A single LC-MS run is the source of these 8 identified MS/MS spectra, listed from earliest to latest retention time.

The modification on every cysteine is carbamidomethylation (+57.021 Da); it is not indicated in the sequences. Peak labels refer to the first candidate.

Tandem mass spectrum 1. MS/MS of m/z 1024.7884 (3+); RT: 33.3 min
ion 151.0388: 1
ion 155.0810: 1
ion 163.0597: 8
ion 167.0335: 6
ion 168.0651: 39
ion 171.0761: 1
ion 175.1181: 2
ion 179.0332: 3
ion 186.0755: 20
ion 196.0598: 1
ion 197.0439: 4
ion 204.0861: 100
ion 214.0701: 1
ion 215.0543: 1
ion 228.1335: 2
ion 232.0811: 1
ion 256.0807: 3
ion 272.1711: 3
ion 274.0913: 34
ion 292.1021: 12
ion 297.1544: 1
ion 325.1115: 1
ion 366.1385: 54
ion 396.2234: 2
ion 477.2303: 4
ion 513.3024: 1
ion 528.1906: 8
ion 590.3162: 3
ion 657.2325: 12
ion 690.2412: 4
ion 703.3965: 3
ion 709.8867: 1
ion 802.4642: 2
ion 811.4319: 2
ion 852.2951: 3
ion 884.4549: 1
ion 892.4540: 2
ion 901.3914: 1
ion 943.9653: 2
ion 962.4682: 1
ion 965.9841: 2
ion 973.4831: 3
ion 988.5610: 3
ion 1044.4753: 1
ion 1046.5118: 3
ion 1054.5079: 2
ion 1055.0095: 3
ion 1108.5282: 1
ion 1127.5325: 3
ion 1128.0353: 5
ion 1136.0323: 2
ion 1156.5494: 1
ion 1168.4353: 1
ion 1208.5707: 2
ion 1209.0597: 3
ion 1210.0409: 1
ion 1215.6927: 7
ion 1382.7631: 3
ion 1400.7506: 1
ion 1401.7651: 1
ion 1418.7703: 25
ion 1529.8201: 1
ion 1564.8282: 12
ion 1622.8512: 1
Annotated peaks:
168.0651 → ox HexNAc-2H2O
186.0755 → ox HexNAc-H2O
204.0861 → ox HexNAc
228.1335 → b2
274.0913 → ox NeuAc-H2O
292.1021 → ox NeuAc
297.1544 → b3-H2O
366.1385 → ox HexHexNAc
396.2234 → b4-H2O
477.2303 → y5
513.3024 → b5
528.1906 → ox Hex2HexNAc
590.3162 → y6
657.2325 → ox HexHexNAcNeuAc
703.3965 → y7
709.8867 → Y1^2+
802.4642 → y8
811.4319 → Y2^2+
884.4549 → Y2+Fuc^2+
892.4540 → Y3^2+
973.4831 → Y4^2+
988.5610 → y10
1054.5079 → Y5^2+
1055.0095 → Y5^2+ 13C
1215.6927 → Y0
1418.7703 → Y1
1564.8282 → Y1+Fuc
Leading candidate: N(HexNAc3Hex5Fuc1NeuAc1)LSVVILGASDK (very likely, 90%)
Modifications: an N-glycan of composition HexNAc3Hex5Fuc1NeuAc1 on N1; Precursor mass error: +0.2 ppm; Measured neutral mass: 3071.343 Da

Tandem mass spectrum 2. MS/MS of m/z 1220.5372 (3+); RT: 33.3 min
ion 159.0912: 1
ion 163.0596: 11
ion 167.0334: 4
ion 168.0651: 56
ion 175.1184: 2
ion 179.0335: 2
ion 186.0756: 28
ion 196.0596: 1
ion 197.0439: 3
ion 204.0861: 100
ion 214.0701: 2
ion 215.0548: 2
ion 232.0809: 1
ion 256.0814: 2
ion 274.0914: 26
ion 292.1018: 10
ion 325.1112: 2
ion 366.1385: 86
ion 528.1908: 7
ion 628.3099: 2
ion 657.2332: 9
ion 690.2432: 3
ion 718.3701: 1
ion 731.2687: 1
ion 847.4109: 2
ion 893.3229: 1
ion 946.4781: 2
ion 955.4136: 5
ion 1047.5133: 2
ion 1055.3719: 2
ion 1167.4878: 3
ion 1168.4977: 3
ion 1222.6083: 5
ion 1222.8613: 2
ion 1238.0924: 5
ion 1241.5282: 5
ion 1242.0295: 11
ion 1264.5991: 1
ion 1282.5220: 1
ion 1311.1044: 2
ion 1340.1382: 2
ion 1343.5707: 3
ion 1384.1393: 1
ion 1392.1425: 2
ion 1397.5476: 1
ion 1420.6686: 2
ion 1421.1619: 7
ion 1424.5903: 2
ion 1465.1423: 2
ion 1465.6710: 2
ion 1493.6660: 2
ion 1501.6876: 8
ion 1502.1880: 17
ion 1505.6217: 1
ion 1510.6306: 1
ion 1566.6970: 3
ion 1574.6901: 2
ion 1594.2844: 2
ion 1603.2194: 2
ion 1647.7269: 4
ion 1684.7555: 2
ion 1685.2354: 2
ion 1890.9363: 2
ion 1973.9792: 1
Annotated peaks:
168.0651 → ox HexNAc-2H2O
175.1184 → y1
186.0756 → ox HexNAc-H2O
204.0861 → ox HexNAc
366.1385 → ox HexHexNAc
528.1908 → ox Hex2HexNAc
718.3701 → y6
847.4109 → y7
946.4781 → y8
1047.5133 → Y1^2+
1311.1044 → Y4^2+
1392.1425 → Y5^2+
1890.9363 → Y0
Leading candidate: NTSAASTAQLVEATEELR, glycosylated (about 1769 Da of glycan, composition uncertain) (very likely, 90%)
Measured neutral mass: 3658.590 Da

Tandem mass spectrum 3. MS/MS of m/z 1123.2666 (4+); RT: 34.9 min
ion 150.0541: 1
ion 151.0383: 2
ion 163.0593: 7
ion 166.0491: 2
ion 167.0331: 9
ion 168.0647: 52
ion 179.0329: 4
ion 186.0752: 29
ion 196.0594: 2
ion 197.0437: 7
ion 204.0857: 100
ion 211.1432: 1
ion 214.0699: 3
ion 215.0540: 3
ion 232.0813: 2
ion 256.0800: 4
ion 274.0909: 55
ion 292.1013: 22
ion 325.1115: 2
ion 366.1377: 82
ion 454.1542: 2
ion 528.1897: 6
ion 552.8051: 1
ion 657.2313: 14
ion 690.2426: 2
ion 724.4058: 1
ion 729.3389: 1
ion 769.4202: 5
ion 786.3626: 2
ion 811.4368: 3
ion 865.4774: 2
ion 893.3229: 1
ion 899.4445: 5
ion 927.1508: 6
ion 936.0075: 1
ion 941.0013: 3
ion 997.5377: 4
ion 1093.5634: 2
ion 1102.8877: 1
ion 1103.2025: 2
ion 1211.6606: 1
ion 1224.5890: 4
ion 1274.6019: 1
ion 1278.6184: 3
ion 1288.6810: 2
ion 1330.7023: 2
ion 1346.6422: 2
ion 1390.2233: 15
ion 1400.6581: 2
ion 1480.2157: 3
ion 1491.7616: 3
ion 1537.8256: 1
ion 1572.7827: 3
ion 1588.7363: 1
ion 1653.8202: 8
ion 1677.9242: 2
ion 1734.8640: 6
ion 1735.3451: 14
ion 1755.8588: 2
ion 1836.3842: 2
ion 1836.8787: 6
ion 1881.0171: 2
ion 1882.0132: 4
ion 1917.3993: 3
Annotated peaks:
168.0647 → ox HexNAc-2H2O
186.0752 → ox HexNAc-H2O
204.0857 → ox HexNAc
211.1432 → internal IP
274.0909 → ox NeuAc-H2O
292.1013 → ox NeuAc
366.1377 → ox HexHexNAc
528.1897 → ox Hex2HexNAc
657.2313 → ox HexHexNAcNeuAc
724.4058 → y7
729.3389 → b7
786.3626 → b8
811.4368 → y8
899.4445 → b9
927.1508 → Y1^3+
997.5377 → y10
1102.8877 → Y4^3+
1211.6606 → y12
1288.6810 → Y0^2+
1390.2233 → Y1^2+
1491.7616 → Y2^2+
1572.7827 → Y3^2+
1653.8202 → Y4^2+
1677.9242 → y17
Leading candidate: GVVTDEQGIPIAN(HexNAc4Hex5NeuAc1)ATISVSGINHGVK (very likely, 90%)
Modifications: an N-glycan of composition HexNAc4Hex5NeuAc1 on N13; Precursor mass error: -0.1 ppm; Measured neutral mass: 4489.037 Da

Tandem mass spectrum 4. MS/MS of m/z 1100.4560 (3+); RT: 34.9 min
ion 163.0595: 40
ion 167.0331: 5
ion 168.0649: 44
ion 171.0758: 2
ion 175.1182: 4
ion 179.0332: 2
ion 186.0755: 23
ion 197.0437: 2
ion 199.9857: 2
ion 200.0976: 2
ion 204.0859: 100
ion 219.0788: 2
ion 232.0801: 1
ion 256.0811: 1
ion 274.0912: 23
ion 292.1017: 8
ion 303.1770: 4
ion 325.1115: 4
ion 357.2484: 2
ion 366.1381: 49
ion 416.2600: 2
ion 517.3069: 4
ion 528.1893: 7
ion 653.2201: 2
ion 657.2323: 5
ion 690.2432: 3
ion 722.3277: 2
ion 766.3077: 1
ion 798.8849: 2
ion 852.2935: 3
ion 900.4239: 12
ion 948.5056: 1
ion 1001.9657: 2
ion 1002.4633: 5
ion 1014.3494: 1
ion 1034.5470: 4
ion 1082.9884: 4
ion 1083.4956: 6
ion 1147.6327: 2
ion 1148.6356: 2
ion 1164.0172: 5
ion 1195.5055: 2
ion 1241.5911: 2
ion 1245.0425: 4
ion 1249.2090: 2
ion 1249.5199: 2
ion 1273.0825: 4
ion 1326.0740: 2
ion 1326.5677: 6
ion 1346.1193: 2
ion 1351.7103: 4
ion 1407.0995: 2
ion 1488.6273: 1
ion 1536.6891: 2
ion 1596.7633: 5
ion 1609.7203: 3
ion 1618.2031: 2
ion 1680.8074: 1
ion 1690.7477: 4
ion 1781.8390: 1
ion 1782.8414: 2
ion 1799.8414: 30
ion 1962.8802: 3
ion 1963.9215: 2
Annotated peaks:
168.0649 → ox HexNAc-2H2O
175.1182 → y1
186.0755 → ox HexNAc-H2O
204.0859 → ox HexNAc
219.0788 → a2
303.1770 → y2
366.1381 → ox HexHexNAc
416.2600 → y3
517.3069 → y4
528.1893 → ox Hex2HexNAc
653.2201 → b6
722.3277 → Y3^3+
766.3077 → b7
798.8849 → Y0^2+
900.4239 → Y1^2+
1001.9657 → Y2^2+
1002.4633 → Y2^2+ 13C
1082.9884 → Y3^2+
1083.4956 → Y3^2+ 13C
1148.6356 → y10
1164.0172 → Y4^2+
1245.0425 → Y5^2+
1596.7633 → Y0
1799.8414 → Y1
Leading candidate: DMSDGFISNLTIQR, glycosylated (about 1703 Da of glycan, composition uncertain) (very likely, 90%)
Measured neutral mass: 3298.346 Da

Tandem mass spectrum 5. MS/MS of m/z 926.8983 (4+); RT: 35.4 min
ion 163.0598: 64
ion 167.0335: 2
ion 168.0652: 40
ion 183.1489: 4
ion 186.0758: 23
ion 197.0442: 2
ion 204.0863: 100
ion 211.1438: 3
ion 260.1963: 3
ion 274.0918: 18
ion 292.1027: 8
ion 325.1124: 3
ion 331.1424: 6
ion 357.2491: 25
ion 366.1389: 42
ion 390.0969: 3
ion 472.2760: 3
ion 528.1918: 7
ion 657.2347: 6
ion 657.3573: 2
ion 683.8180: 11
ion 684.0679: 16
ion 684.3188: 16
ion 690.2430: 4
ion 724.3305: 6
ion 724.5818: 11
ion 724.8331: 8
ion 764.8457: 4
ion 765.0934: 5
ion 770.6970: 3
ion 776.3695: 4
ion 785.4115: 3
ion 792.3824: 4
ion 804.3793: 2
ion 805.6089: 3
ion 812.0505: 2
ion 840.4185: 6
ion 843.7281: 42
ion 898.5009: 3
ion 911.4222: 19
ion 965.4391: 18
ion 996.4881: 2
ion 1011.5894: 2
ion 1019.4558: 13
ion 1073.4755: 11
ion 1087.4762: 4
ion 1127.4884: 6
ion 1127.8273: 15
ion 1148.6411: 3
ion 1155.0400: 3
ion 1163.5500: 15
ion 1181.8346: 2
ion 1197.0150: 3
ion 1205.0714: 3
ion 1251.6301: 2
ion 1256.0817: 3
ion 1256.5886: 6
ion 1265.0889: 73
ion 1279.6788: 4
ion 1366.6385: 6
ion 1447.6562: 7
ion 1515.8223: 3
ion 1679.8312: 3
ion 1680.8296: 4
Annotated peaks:
168.0652 → ox HexNAc-2H2O
183.1489 → internal PL-CO
186.0758 → ox HexNAc-H2O
204.0863 → ox HexNAc
211.1438 → internal PL
260.1963 → y2
357.2491 → y3
366.1389 → ox HexHexNAc
472.2760 → y4
528.1918 → ox Hex2HexNAc
657.3573 → y6
683.8180 → Y2^4+
684.0679 → Y2^4+ 13C
684.3188 → Y2^4+ 13C2
724.3305 → Y3^4+
724.5818 → Y3^4+ 13C
724.8331 → Y3^4+ 13C2
764.8457 → Y4^4+
765.0934 → Y4^4+ 13C
785.4115 → y7
843.7281 → Y1^3+
898.5009 → y8
911.4222 → Y2^3+
965.4391 → Y3^3+
996.4881 → y17^2+
1011.5894 → y9
1019.4558 → Y4^3+
1073.4755 → Y5^3+
1148.6411 → y10
1163.5500 → Y0^2+
1265.0889 → Y1^2+
1279.6788 → y11
1366.6385 → Y2^2+
1447.6562 → Y3^2+
1515.8223 → y13
Leading candidate: YGNMTEDHVMHLLQNADPLK with an N-glycan of about 1378 Da, composition not settled (very likely, 90%)
Measured neutral mass: 3703.564 Da

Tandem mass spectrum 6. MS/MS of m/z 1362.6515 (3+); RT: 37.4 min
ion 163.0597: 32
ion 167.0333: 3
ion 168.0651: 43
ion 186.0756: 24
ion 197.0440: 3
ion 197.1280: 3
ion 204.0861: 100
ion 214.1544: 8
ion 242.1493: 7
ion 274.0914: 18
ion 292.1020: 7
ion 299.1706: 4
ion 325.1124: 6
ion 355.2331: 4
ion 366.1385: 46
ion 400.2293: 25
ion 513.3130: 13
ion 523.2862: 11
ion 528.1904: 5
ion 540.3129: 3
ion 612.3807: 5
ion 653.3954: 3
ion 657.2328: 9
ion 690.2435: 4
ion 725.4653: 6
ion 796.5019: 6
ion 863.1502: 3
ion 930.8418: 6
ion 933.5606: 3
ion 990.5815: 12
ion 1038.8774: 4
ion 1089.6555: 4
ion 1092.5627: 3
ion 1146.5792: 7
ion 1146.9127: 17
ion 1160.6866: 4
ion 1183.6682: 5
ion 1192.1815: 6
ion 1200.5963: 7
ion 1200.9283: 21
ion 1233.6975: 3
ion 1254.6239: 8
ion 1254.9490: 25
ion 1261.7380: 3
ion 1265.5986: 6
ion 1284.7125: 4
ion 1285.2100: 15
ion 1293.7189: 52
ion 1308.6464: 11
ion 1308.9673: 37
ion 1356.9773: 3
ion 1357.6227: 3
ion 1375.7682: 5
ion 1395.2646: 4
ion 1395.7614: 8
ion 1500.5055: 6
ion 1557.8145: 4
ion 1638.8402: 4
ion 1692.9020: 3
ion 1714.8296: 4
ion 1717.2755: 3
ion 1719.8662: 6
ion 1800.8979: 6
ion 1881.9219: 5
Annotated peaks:
168.0651 → ox HexNAc-2H2O
186.0756 → ox HexNAc-H2O
204.0861 → ox HexNAc
214.1544 → a2
242.1493 → b2
299.1706 → internal INA
355.2331 → b3
366.1385 → ox HexHexNAc
400.2293 → y4
513.3130 → y5
523.2862 → b5-NH3
528.1904 → ox Hex2HexNAc
540.3129 → b5
612.3807 → y6
653.3954 → b6
725.4653 → y7
796.5019 → y8
933.5606 → y9
990.5815 → y10
1089.6555 → y11
1092.5627 → Y5^3+
1160.6866 → y12
1192.1815 → Y0^2+
1261.7380 → y13
1293.7189 → Y1^2+
1375.7682 → y14
1395.2646 → Y2^2+
1395.7614 → Y2^2+ 13C
Leading candidate: QLINALQINNTAVGHALVLPAGR plus an N-glycan near 1703 Da; its composition is open (very likely, 90%)
Measured neutral mass: 4084.933 Da

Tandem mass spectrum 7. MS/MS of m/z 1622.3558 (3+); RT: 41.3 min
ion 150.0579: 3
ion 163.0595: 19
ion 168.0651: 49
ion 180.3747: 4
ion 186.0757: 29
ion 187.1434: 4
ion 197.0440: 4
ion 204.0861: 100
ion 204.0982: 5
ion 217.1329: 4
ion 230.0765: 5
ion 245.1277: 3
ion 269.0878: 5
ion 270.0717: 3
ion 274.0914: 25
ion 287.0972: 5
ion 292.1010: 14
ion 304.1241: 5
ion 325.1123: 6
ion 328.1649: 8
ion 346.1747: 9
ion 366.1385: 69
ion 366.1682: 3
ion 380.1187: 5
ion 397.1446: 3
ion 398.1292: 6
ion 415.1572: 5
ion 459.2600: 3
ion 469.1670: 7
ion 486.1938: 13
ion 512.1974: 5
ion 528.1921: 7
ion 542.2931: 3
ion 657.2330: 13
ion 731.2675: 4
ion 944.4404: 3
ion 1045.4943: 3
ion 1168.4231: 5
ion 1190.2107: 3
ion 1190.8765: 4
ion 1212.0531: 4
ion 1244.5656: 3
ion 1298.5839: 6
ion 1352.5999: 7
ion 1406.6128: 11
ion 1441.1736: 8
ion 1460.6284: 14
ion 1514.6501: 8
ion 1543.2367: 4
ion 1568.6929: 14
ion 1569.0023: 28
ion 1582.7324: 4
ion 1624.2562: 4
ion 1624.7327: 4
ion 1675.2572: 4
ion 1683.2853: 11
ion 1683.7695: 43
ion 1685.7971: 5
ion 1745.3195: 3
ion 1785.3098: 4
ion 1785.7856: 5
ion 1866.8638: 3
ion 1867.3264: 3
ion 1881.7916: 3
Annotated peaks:
168.0651 → ox HexNAc-2H2O
186.0757 → ox HexNAc-H2O
204.0861 → ox HexNAc
217.1329 → internal PF-CO
230.0765 → b2
245.1277 → internal PF
269.0878 → b3-H2O
270.0717 → b3-NH3
287.0972 → b3
328.1649 → internal PFT-H2O
346.1747 → internal PFT
366.1385 → ox HexHexNAc
397.1446 → b4-H2O
398.1292 → b4-NH3
415.1572 → b4
459.2600 → internal PFTI
469.1670 → b5-NH3
486.1938 → b5
528.1921 → ox Hex2HexNAc
944.4404 → b9
1045.4943 → b10
1190.2107 → Y2^3+
1683.2853 → Y1^2+
Leading candidate: DNGQAPFTITPVFSDFPVHGMEPMNNATK with an N-glycan of about 1703 Da, composition not settled (very likely, 90%)
Measured neutral mass: 4864.046 Da

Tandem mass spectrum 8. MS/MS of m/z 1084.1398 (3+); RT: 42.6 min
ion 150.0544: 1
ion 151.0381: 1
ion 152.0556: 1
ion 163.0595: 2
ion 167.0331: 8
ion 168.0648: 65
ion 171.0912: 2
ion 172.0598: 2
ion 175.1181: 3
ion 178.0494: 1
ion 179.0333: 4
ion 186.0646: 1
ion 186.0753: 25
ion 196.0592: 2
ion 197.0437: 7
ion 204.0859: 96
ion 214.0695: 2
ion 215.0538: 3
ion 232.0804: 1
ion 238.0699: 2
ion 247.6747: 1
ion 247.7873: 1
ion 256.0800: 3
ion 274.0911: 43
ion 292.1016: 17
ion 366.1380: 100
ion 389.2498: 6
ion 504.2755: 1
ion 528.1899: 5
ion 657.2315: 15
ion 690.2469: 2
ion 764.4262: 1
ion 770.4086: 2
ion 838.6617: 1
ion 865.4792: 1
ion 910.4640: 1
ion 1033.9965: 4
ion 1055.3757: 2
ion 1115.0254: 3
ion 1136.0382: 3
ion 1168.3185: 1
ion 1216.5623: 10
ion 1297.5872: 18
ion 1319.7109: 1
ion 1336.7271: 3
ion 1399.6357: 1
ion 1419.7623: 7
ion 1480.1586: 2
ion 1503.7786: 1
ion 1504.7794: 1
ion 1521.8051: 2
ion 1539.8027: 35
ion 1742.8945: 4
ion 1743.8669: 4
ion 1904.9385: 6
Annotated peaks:
168.0648 → ox HexNAc-2H2O
175.1181 → y1
186.0753 → ox HexNAc-H2O
204.0859 → ox HexNAc
274.0911 → ox NeuAc-H2O
292.1016 → ox NeuAc
366.1380 → ox HexHexNAc
389.2498 → y3
504.2755 → y4
528.1899 → ox Hex2HexNAc
657.2315 → ox HexHexNAcNeuAc
764.4262 → y6
770.4086 → Y1^2+
865.4792 → y7
1033.9965 → Y4^2+
1115.0254 → Y5^2+
1336.7271 → Y0
1539.8027 → Y1
1742.8945 → Y2
1904.9385 → Y3
Leading candidate: LMN(HexNAc4Hex5NeuAc1)LTFLDLTR (very likely, 90%)
Modifications: an N-glycan of composition HexNAc4Hex5NeuAc1 on N3; Precursor mass error: -0.5 ppm; Measured neutral mass: 3249.398 Da

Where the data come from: Proteolysis was carried out with trypsin. Peptides were fragmented with HCD.